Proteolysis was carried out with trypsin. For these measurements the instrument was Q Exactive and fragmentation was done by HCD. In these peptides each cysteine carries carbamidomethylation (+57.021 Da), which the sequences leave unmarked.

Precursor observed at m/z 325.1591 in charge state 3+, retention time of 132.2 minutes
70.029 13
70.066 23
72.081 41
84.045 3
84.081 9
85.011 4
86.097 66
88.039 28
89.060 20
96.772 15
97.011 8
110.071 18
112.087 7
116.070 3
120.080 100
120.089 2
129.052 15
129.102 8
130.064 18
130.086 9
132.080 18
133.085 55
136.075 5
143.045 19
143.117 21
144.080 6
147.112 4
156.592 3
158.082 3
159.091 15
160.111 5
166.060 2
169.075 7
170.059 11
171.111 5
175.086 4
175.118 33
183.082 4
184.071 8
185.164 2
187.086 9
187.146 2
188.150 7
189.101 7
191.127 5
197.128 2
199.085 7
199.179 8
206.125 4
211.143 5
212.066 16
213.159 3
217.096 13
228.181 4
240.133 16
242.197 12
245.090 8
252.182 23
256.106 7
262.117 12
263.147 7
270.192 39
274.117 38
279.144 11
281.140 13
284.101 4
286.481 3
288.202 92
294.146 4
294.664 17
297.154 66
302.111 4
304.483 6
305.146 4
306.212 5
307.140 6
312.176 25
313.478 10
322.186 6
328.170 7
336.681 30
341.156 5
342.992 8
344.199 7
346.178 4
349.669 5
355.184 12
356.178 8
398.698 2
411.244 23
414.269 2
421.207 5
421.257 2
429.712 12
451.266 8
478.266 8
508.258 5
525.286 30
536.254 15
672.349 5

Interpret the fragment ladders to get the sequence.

Precursor at m/z 325.1591 and 3+, hence neutral mass 972.455 Da.

Stepping through the y ions from the C-terminus, beginning from water plus a proton (19.018):
y1 175.118: +156.100 = R
y2 312.176: +137.058 = H
y3 411.244: +99.068 = V
y4 525.286: +114.042 = N
y5 672.349: +147.063 = F
Going from the last y ion to the whole peptide (MH+): 301.11 = a gap consistent with D + W

What the steps support is <301.11>FNVHR; they leave the rest open.

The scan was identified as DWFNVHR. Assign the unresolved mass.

DW accounts for the 301.11 gap (calc. 301.106).
The whole peptide comes to 972.457 Da, against 972.455 measured.

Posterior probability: 99%
Identified fragments:
  120.080 imm(F)
  72.081 imm(V)
  274.117 a2
  175.118 y1
  525.286 y4
  336.681 y5++
  88.039 a1
  312.176 y2
  411.244 y3
  110.071 imm(H)
  159.091 imm(W)
  328.170 y5-NH3++
  263.147 y4++
  112.087 imm(R-NH3)
  421.207 y6-NH3++
  672.349 y5
  508.258 y4-NH3
  206.125 y3++
  302.111 b2
  284.101 b2-H2O
  156.592 y2++